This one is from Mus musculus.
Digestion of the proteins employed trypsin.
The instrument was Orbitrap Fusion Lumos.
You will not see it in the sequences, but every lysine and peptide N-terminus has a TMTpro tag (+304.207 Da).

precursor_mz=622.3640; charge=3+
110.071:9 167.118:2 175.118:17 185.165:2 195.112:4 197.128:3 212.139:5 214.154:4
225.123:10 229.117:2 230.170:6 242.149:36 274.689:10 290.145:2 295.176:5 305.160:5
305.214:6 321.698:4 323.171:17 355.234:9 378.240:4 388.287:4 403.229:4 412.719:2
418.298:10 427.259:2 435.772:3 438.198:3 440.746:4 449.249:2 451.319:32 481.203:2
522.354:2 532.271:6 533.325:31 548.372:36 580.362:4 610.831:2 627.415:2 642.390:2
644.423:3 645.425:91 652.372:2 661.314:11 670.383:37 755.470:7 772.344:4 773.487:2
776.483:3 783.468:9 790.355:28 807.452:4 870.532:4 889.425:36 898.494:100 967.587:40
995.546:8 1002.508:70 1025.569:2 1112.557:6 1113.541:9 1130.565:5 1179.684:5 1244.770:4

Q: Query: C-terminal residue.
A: K, that is, lysine.

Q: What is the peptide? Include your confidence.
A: LDHLDPPQPPK
Confidence: 0.99
Also possible: n/a

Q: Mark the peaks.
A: immonium H at 110.071; internal-PP-CO at 167.118; internal-PP at 195.112; internal-LD at 229.117; y2^2+ at 274.689; tag ion at 305.214; internal-PPQ at 323.171; b1 at 418.298; y5-NH3^2+ at 427.259; y5^2+ at 435.772; internal-DPPQ at 438.198; b5-H2O^2+ at 440.746; y1 at 451.319; internal-DHLD at 481.203; b2 at 533.325; y2 at 548.372; b8^2+ at 610.831; y3-H2O at 627.415; a3 at 642.390; y3 at 645.425; b3-H2O at 652.372; b3 at 670.383; y4-H2O at 755.470; y4 at 773.487; b4 at 783.468; y5 at 870.532; b5 at 898.494; y6 at 967.587; b6 at 995.546

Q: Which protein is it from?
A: Protein-cysteine N-palmitoyltransferase HHAT-like protein (Hhatl, Q9D1G3), residues 315 to 325.

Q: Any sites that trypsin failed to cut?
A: No missed sites.

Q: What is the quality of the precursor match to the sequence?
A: The calculated value is m/z 622.3641, and the resulting error is -0.1 ppm.

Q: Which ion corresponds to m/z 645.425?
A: At m/z 645.425 the ion is y3, which denotes the last 3 residues (PPK), charge 1+.